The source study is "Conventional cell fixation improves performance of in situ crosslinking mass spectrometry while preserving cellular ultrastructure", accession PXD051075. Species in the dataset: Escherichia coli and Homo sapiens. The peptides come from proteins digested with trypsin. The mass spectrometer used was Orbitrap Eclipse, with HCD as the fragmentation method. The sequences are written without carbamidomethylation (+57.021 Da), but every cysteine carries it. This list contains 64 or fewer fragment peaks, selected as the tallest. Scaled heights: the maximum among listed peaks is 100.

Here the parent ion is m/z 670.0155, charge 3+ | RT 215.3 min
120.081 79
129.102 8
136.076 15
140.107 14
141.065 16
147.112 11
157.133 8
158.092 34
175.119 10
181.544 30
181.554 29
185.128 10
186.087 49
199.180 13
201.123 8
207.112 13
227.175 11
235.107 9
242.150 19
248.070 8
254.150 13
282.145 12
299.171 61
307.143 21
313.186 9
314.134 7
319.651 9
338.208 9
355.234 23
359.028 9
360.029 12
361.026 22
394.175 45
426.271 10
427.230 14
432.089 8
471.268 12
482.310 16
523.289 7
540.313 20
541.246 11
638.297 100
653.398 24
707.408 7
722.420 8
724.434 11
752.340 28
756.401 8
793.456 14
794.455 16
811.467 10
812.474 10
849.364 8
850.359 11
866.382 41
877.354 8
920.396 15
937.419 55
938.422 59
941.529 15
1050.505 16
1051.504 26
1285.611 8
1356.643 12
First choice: NAIQLLASFLANNPFSCK - 99%
Formula: C90H142N24O26S
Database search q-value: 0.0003
From protein: Condensin complex subunit 1 (NCAPD2, Q15021)
Residues: 423-440
Organism: Homo sapiens
Stretches of unproven order: N1-A2
Fragment matches: {"y5": 638.30, "immonium F": 120.08, "b3": 299.17, "y8 iso1": 938.42, "y8": 937.42, "b2": 186.09, "y3": 394.18, "y7": 866.38, "a2": 158.09, "y6": 752.34, "b6": 653.40, "internal IQL": 355.23, "y2": 307.14, "b5": 540.31, "internal IQ": 242.15, "y9": 1050.51, "y8-NH3": 920.40, "b8-H2O": 793.46, "b4": 427.23, "internal SF-CO": 207.11, "internal LL-CO": 199.18, "b3-NH3": 282.15, "b7": 724.43, "internal LL": 227.18, "y1": 147.11, "y4": 541.25, "internal AI": 185.13, "internal AIQL": 426.27, "b8": 811.47, "internal AIQ": 313.19, "y5²⁺": 319.65, "internal SF": 235.11, "internal SC": 248.07, "y1-H2O": 129.10, "y7-NH3": 849.36, "internal AI-CO": 157.13, "b7-NH3": 707.41, "b5-NH3": 523.29}